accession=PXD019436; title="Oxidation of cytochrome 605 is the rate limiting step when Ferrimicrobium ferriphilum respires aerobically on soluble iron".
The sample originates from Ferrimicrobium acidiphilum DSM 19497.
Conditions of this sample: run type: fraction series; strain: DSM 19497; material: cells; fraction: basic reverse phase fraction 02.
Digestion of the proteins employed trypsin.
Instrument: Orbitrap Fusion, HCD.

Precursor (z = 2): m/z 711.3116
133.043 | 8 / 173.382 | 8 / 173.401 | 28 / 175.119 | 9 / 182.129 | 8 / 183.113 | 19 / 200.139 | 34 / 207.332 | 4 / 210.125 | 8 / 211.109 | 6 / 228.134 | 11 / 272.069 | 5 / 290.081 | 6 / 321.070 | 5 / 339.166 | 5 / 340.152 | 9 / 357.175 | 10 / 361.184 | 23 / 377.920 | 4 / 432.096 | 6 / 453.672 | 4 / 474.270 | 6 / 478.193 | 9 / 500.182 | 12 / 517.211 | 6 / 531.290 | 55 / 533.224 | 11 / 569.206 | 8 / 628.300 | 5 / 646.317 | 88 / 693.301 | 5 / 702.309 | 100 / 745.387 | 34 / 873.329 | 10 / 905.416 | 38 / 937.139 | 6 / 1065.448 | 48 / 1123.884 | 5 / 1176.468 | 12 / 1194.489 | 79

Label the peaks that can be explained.
133.043: imm(C(cam))
175.119: y1
200.139: a2
210.125: b2-H2O
211.109: b2-NH3
228.134: b2
272.069: internal-EC[Carbamidomethyl]-H2O
290.081: internal-EC[Carbamidomethyl]
321.070: internal-C[Carbamidomethyl]C[Carbamidomethyl]
339.166: b3-H2O
340.152: b3-NH3
357.175: b3
361.184: y3
474.270: y4
500.182: b4-NH3
517.211: b4
531.290: y5
533.224: y9^2+
628.300: y6-H2O
646.317: y6
702.309: precursor-H2O^2+
745.387: y7
873.329: b7-H2O
905.416: y8
1065.448: y9
1194.489: y10

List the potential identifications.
{"QVEC[Carbamidomethyl]C[Carbamidomethyl]VN[Deamidated]GIGER": 0.99}

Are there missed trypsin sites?
Missed cleavages: none.